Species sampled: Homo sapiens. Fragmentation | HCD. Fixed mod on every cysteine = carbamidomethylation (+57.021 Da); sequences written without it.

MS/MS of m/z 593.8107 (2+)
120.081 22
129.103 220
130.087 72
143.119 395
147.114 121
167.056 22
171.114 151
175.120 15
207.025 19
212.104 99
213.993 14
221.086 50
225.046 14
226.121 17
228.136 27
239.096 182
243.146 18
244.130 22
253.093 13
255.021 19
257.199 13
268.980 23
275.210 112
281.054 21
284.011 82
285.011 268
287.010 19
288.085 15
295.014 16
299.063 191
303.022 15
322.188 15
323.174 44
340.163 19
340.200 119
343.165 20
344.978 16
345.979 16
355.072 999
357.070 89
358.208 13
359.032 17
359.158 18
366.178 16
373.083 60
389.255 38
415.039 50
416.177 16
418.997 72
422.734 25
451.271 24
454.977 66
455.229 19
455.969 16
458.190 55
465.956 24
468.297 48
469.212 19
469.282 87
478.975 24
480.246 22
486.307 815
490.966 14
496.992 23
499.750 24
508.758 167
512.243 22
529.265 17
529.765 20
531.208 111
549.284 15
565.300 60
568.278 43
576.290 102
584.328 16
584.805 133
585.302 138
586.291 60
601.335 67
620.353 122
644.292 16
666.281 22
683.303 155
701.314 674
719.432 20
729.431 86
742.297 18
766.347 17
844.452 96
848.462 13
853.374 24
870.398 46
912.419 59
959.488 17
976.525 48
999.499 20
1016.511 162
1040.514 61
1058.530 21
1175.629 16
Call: GLGDDKDPNKK, 0.99
PTMs: none
Precursor mass error: +6.6 ppm
Matched intensity: 58%
Residues the ladder does not order: none
Marked peaks: 129.103 -> y1-H2O | 130.087 -> y1-NH3 | 143.119 -> a2 | 147.114 -> y1 | 171.114 -> b2 | 212.104 -> int(PN) | 228.136 -> b3 | 243.146 -> int(NK) | 244.130 -> int(DK) | 257.199 -> y2-H2O | 275.210 -> y2 | 288.085 -> int(GDD) | 340.200 -> int(PNK) | 343.165 -> b4 | 359.158 -> int(DDK) | 389.255 -> y3 | 422.734 -> y7++ | 455.229 -> int(KDPN) | 458.190 -> b5 | 468.297 -> y4-H2O | 469.282 -> y4-NH3 | 480.246 -> y8++ | 486.307 -> y4 | 499.750 -> y9-H2O++ | 508.758 -> y9++ | 512.243 -> b10-NH3++ | 565.300 -> y10++ | 568.278 -> b6-H2O | 584.805 -> precursor-H2O++ | 585.302 -> precursor-NH3++ | 586.291 -> b6 | 601.335 -> y5 | 683.303 -> b7-H2O | 701.314 -> b7 | 729.431 -> y6 | 844.452 -> y7 | 912.419 -> b9 | 959.488 -> y8 | 1016.511 -> y9 | 1040.514 -> b10